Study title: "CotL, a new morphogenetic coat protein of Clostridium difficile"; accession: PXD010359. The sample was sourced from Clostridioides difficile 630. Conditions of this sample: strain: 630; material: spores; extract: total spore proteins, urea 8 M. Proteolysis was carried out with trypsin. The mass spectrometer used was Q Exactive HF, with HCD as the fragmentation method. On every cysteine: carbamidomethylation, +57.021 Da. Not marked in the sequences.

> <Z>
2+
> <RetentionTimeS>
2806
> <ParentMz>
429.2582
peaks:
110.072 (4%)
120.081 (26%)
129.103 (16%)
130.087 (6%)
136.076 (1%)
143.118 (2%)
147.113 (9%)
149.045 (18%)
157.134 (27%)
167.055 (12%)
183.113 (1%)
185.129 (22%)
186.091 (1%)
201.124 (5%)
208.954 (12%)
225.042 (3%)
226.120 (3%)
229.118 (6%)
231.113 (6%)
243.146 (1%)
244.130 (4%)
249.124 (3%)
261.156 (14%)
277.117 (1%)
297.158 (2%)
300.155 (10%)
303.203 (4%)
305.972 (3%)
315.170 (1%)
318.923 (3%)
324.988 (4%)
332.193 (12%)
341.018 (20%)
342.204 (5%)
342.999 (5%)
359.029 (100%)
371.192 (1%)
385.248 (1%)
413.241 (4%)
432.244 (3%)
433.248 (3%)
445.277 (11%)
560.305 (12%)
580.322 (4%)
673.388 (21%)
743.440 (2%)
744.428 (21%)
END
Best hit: IALDIANK (secure)
Modified residues: none | Molecular formula: C38H68N10O12 | Calculated monoisotopic mass: 856.5018 Da | Matched intensity: 44% | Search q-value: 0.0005 | Protein: Transcriptional regulator, GntR family (CD630_13830, Q18BQ4) | Location: 13-20 | Species: Clostridioides difficile | Measured neutral mass: 856.502 Da
Annotation: y1-H2O = 129.103, y1-NH3 = 130.087, y1 = 147.113, a2 = 157.134, b2 = 185.129, y2-H2O = 243.146, y2-NH3 = 244.130, y2 = 261.156, int. ALD = 300.155, y3-NH3 = 315.170, y3 = 332.193, int. LDI = 342.204, a4 = 385.248, b4 = 413.241, y4 = 445.277, y5 = 560.305, y6 = 673.388, y7 = 744.428